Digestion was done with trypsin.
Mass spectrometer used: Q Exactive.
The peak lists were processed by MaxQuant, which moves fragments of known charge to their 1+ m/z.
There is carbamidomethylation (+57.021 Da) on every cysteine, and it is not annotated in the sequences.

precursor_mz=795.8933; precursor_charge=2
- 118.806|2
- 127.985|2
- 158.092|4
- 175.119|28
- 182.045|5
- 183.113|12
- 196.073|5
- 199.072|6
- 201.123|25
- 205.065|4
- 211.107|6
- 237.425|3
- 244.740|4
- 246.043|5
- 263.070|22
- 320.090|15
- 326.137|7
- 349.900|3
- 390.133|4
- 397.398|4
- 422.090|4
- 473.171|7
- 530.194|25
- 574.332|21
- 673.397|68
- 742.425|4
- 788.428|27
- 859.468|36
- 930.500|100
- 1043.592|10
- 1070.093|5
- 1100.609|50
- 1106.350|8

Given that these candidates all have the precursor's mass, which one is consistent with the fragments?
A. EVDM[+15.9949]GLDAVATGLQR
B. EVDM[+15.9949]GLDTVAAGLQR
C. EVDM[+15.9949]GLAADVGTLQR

Answer: C, EVDM[+15.9949]GLAADVGTLQR.

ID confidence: 0.99
Matched peaks: 175.119 (y1+), 574.332 (y5+), 673.397 (y6+), 788.428 (y7+), 859.468 (y8+), 930.500 (y9+), 1043.592 (y10+), 1100.609 (y11+), 158.092 (y1-NH3+), 211.107 (b2-H2O+), 326.137 (b3-H2O+), 473.171 (b4-H2O+), 530.194 (b5-H2O+), 201.123 (a2+), 205.065 (int(M[+15.9949]G)), 263.070 (int(DM[+15.9949])), 320.090 (int(DM[+15.9949]G))